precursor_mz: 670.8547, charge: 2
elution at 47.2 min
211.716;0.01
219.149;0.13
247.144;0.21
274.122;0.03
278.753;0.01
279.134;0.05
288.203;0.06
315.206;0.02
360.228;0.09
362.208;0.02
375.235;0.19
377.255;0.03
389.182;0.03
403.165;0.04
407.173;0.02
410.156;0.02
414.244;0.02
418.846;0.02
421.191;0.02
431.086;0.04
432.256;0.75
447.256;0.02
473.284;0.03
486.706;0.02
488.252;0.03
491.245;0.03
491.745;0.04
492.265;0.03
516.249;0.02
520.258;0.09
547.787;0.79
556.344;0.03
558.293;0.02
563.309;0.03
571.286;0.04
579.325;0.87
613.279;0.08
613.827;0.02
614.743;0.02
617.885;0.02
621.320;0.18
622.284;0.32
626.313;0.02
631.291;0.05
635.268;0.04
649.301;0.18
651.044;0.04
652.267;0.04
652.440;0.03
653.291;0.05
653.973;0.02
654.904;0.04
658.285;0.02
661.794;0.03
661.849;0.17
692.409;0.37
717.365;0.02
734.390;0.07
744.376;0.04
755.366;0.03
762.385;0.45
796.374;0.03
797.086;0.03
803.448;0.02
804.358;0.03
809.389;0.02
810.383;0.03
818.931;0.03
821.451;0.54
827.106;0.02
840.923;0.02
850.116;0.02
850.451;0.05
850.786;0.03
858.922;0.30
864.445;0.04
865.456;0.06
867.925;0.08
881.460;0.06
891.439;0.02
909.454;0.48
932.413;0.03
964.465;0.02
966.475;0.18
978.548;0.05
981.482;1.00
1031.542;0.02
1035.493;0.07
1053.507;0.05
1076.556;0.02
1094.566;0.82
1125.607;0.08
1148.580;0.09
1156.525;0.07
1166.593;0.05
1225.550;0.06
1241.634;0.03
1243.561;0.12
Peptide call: VFLC(+57.02)EIFGSIR
Estimated probability: 99%
Calculated monoisotopic mass: 1339.6958 Da; Error: -0.7 ppm; Cleavages seen: 10 of 10; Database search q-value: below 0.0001; Observed mass: 1339.695 Da
Peak assignments: [(288.203, "y2"), (375.235, "y3"), (432.256, "y4"), (579.325, "y5"), (692.409, "y6"), (821.451, "y7"), (981.482, "y8"), (491.245, "y8^2"), (1094.566, "y9"), (547.787, "y9^2"), (1241.634, "y10"), (621.320, "y10^2"), (247.144, "b2"), (360.228, "b3"), (520.258, "b4"), (649.301, "b5"), (762.385, "b6"), (909.454, "b7"), (966.475, "b8"), (1053.507, "b9"), (1166.593, "b10"), (414.244, "y4-H2O"), (803.448, "y7-H2O"), (964.465, "y8-NH3"), (1076.556, "y9-H2O"), (631.291, "b5-H2O"), (744.376, "b6-H2O"), (891.439, "b7-H2O"), (1035.493, "b9-H2O"), (1148.580, "b10-H2O"), (219.149, "a2"), (492.265, "a4"), (734.390, "a6"), (881.460, "a7"), (661.849, "precursor-H2O^2"), (274.122, "int. LC(+57.02)"), (403.165, "int. LC(+57.02)E"), (421.191, "int. FLC(+57.02)"), (516.249, "int. LC(+57.02)EI"), (491.745, "y8^2+i")]

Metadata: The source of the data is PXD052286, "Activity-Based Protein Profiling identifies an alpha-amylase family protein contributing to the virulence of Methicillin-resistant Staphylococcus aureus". The biological source of the sample is Staphylococcus aureus. Conditions of this sample: strain: USA300 JE2; material: cells; medium: tryptic soy agar with 100 mM MgCl2; time: 24 h growth; extract: streptavidin enrichment of probe-labelled proteins. enzyme=trypsin. Instrument: LTQ Orbitrap; fragmentation: CID.